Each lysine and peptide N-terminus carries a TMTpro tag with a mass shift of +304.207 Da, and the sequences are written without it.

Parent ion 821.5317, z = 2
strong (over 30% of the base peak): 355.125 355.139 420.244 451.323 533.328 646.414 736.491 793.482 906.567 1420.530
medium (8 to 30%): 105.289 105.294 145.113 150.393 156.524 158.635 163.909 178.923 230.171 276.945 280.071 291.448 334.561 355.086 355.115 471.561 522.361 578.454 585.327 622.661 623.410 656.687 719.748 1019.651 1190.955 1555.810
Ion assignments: 420.244 = b_1, 451.323 = y_1, 522.361 = y_2, 533.328 = b_2, 623.410 = y_3, 646.414 = b_3, 736.491 = y_4, 793.482 = b_4, 906.567 = b_5, 1019.651 = b_6
Leading candidate: DLLFILTAK
Chance of being right: 99%
Modified residues: only the fixed ones; Formula: C66[13C]14H134N12[15N]4O19; Calculated monoisotopic mass: 1641.0362 Da; Matched intensity: 47%; Protein's organism: Mus musculus; Measured neutral mass: 1641.049 Da; Residues whose order the peaks leave open: none

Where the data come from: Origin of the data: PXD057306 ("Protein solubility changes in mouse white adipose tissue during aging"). The sample was sourced from Mus musculus. The study examines how protein solubility (the insoluble proteome) changes in mouse white adipose tissue with aging. Soluble and insoluble tissue fractions were labeled with 18-plex TMT, pooled into one mix, and analyzed as a series of basic pH reverse phase fractions. Conditions of this sample: run type: fraction series; material: white adipose tissue; fraction: basic pH reverse phase fraction 19. Digestion of the proteins employed trypsin. The instrument was Q Exactive HF, and the fragmentation method was HCD.